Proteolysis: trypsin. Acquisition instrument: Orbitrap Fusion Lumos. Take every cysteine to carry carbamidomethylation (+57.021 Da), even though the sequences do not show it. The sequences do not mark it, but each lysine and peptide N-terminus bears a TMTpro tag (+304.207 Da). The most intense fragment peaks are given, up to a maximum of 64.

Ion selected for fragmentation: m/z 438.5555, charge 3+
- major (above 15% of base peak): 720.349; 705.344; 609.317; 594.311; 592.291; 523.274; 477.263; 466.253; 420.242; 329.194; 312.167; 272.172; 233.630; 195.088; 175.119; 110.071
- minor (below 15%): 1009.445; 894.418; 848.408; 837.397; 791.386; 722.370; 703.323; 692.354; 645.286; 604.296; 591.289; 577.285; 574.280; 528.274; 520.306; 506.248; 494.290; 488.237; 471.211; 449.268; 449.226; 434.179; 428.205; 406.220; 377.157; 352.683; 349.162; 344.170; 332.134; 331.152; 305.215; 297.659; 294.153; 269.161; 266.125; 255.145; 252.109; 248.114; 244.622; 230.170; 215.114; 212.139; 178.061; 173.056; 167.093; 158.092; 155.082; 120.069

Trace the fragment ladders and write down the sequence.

Taking the precursor at m/z 438.5555 with its charge of 3+, we get a neutral mass of 1312.645 Da.

From a start of water plus a proton (19.018), the y ions read from the C-terminal end:
y1 175.119: +156.101 = R
y2 272.172: +97.053 = P
y3 329.194: +57.022 = G
y4 466.253: +137.059 = H
y5 523.274: +57.021 = G
y6 594.311: +71.037 = A
y7 722.370: +128.059 = Q
y8 837.397: +115.027 = D
y9 894.418: +57.021 = G
From: last y ion; to: whole peptide (MH+); difference: 419.23 = D with the terminal +304.21

b-ion series, N-terminus onward, starting at 1.007 (a proton):
b1 420.242: +419.235 = D with the terminal +304.21
b2 477.263: +57.021 = G
b3 592.291: +115.028 = D
b4 720.349: +128.058 = Q
b5 791.386: +71.037 = A
b6 848.408: +57.022 = G

Calculated mass 1312.644 Da; matched peptide DGDQAGHGPR.

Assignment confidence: almost certain
Annotation: 110.07 imm H, 155.08 internal-GP, 158.09 y1-NH3, 167.09 internal-GH-CO, 173.06 internal-GD, 175.12 y1, 195.09 internal-GH, 233.63 y4++, 252.11 internal-GHG, 255.15 y2-NH3, 266.13 internal-AGH, 272.17 y2, 297.66 y6++, 305.22 tag ion, 312.17 y3-NH3, 329.19 y3, 349.16 internal-GHGP, 420.24 b1, 449.23 y4-NH3, 449.27 a2, 466.25 y4, 477.26 b2, 506.25 y5-NH3, 523.27 y5, 574.28 b3-H2O, 577.29 y6-NH3, 592.29 b3, 594.31 y6, 692.35 a4, 703.32 b4-NH3, 705.34 y7-NH3, 720.35 b4, 722.37 y7, 791.39 b5, 837.40 y8, 848.41 b6, 894.42 y9